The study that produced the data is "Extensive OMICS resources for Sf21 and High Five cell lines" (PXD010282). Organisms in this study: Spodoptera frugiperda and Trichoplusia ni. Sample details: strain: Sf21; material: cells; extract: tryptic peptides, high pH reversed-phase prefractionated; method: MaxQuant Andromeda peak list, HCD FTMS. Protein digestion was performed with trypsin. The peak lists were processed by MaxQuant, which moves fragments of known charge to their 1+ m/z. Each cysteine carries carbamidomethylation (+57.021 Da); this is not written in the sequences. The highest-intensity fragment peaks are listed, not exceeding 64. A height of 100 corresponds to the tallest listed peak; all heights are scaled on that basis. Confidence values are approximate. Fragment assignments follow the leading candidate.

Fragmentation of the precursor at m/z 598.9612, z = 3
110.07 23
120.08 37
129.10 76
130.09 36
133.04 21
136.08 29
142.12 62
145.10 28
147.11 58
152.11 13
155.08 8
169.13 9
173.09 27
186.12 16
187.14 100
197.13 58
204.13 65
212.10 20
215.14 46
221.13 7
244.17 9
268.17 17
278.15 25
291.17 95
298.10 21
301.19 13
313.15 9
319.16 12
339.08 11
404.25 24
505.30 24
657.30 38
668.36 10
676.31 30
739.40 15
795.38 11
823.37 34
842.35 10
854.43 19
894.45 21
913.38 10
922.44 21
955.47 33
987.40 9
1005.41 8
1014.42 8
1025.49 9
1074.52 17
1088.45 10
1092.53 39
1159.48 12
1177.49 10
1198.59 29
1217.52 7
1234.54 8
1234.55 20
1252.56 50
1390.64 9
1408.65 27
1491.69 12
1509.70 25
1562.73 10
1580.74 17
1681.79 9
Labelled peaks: 147.11: y1 +K, 204.13: y2 +G, 291.17: y3 +S, 404.25: y4 +L, 505.30: y5 +T, 668.36: y6 +Y, 739.40: y7 +A, 854.43: y8 +D, 955.47: y9 +T, 1092.53: y10 +H, 1252.56: y11 +C, 1408.65: y13 +GV, 1509.70: y14 +T, 1580.74: y15 +A, 1681.79: y16 +T, 215.14: b2 +IT, 129.10: y1-H2O, 130.09: y1-NH3, 186.12: y2-H2O, 1074.52: y10-H2O, 1234.55: y11-H2O, 1390.64: y13-H2O, 1491.69: y14-H2O, 1562.73: y15-H2O, 197.13: b2-H2O, 268.17: b3-H2O, 187.14: a2, 145.10: internal TA-CO, 155.08: internal TA-H2O, 173.09: internal TA, 298.10: internal CH, 110.07: imm(H), 133.04: imm(C(cam)), 136.08: imm(Y)
Top candidate: ITATGVCHTDAYTLSGK
Conf.: 99%
Not ruled out: nothing close
Chemical formula: C76H123N21O27S | Calculated mass: 1793.8618 Da | Precursor error: -0.0 ppm | Matched intensity: 68% | Bond coverage: 15 of 16 | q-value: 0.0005 | Neutral mass: 1793.862 Da